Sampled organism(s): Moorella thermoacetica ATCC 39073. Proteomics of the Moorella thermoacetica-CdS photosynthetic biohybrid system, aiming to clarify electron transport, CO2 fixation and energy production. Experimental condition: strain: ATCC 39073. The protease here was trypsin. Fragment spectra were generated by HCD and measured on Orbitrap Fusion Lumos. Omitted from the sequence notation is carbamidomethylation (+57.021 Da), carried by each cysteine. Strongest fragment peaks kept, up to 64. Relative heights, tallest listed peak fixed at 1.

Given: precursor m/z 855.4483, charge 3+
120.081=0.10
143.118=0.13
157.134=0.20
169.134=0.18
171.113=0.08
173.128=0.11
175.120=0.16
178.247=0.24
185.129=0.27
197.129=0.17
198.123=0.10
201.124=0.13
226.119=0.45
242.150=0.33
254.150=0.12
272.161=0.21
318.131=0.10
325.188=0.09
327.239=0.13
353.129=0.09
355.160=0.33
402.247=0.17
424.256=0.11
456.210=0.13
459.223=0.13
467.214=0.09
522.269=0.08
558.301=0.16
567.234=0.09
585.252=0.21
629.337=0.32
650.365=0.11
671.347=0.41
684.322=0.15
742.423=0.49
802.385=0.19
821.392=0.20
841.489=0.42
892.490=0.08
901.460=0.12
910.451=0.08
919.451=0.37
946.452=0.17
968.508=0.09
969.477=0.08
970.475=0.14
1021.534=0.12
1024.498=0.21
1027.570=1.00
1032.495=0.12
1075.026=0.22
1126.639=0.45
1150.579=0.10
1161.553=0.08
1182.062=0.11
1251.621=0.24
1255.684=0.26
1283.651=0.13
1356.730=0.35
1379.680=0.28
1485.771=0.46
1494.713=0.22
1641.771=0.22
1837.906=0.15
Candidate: ALGITVATPVFDGATEEEIKEAFR
Confidence: very high, 99%
Precursor mass error: +2.4 ppm
Intensity explained: 29%
Cleavages seen: 13 of 23
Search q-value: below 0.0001
Residues the ladder does not order: A1-L2, I4-T8, P9-V10, G13-A14, E18-I19, E21-F23
Ions assigned: [(120.081, "imm F"), (157.134, "a2"), (175.120, "y1"), (185.129, "b2"), (242.150, "b3"), (254.150, "int. GIT-H2O"), (272.161, "int. GIT"), (459.223, "int. PVFD"), (522.269, "y4"), (650.365, "y5"), (821.392, "y14++"), (892.490, "y7"), (910.451, "y16-H2O++"), (919.451, "y16++"), (1021.534, "y8"), (1150.579, "y9"), (1251.621, "y10"), (1379.680, "y12"), (1494.713, "y13"), (1641.771, "y14"), (1837.906, "y16")]